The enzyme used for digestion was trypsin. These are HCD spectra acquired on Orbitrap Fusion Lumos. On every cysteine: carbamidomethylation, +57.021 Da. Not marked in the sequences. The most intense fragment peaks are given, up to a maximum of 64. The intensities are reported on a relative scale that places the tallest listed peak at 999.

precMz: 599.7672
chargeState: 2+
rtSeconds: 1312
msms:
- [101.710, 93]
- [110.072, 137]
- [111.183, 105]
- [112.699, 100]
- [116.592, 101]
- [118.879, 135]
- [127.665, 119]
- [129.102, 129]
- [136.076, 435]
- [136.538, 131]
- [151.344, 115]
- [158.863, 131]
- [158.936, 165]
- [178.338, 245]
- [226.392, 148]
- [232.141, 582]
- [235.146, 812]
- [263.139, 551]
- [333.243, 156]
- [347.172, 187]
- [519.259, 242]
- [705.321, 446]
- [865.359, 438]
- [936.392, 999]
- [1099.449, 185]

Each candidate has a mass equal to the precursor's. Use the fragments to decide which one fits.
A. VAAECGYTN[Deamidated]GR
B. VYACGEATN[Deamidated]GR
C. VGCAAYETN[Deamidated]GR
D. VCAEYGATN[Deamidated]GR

B, sequence VYACGEATN[Deamidated]GR.

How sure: 0.99
Fragment assignments: y(2) at 232.14 | y(3) at 347.17 | y(5) at 519.26 | y(7) at 705.32 | y(8) at 865.36 | y(9) at 936.39 | y(10) at 1099.45 | b(2) at 263.14 | a(2) at 235.15 | imm Y at 136.08